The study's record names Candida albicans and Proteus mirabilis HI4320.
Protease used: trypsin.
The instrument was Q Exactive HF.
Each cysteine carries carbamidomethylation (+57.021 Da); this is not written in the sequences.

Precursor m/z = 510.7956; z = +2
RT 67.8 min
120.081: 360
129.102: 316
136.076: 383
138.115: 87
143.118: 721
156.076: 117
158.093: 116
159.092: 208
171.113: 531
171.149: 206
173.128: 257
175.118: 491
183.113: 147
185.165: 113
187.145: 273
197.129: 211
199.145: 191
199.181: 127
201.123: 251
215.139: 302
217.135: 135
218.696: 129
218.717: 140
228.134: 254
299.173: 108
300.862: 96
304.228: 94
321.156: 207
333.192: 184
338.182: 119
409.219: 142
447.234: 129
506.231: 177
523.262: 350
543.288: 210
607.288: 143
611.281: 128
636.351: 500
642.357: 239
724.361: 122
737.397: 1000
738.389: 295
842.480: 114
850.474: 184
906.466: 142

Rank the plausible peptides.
{"GLITLNAYR": 0.99}

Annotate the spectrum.
136.076 = immonium Y, 143.118 = a2+, 158.093 = y1-NH3+, 171.113 = b2+, 175.118 = y1+, 187.145 = IT-CO internal, 197.129 = IT-H2O internal, 215.139 = IT internal, 228.134 = LN internal, 299.173 = LNA internal, 321.156 = y2-NH3+, 338.182 = y2+, 409.219 = y3+, 506.231 = y4-NH3+, 523.262 = y4+, 636.351 = y5+, 737.397 = y6+, 850.474 = y7+

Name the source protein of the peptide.
DNA replication terminus site-binding protein (tus, B4EVY6, Proteus mirabilis), residues 149 to 157.

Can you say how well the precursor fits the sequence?
m/z calculated: 510.7955. Resulting error: +0.3 ppm.

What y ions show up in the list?
y1, y2, y3, y4, y5, y6 and y7.